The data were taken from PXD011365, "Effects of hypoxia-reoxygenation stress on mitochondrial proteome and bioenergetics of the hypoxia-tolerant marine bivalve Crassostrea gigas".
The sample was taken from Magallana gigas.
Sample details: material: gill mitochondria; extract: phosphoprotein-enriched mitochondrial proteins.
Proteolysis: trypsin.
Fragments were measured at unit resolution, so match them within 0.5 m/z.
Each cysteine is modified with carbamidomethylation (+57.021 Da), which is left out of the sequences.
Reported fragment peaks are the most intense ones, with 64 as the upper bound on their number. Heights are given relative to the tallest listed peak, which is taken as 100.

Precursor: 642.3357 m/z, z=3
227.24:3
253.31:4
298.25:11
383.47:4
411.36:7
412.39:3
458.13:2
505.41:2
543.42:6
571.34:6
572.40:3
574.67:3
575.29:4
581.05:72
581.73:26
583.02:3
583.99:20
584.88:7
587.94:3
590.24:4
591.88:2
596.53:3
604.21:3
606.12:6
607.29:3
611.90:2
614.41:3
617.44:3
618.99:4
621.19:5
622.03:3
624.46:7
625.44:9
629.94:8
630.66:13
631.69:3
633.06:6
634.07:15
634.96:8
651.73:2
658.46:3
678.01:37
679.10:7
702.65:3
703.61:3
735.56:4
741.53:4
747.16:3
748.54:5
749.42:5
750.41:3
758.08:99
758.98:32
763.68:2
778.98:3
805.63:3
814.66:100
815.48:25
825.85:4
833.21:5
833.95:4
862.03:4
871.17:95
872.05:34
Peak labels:
| m/z | ion |
|---|---|
| 583.99 | y_11++ |
| 678.01 | y_13++ |
| 758.08 | y_14++ |
| 814.66 | y_15++ |
| 871.17 | y_16++ |
| 581.05 | y_16+++ |
| 298.25 | b_3+ |
| 411.36 | b_4+ |
| 571.34 | b_5+ |
| 658.46 | b_6+ |
| 625.44 | y_12-H2O++ |
| 634.07 | y_12++ or b_12-H2O++ |
| 412.39 | b_4+ 13C |
Plausible peptides: {"AIILCSTGPVWSAGHDLK": "probable, 90%"}
PTMs: only the fixed ones | Molecular formula: C86H137N23O25S | Calculated mass: 1923.9877 Da | Precursor mass error: -1.2 ppm | Intensity explained: 61% | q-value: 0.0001 | Precursor neutral mass: 1923.985 Da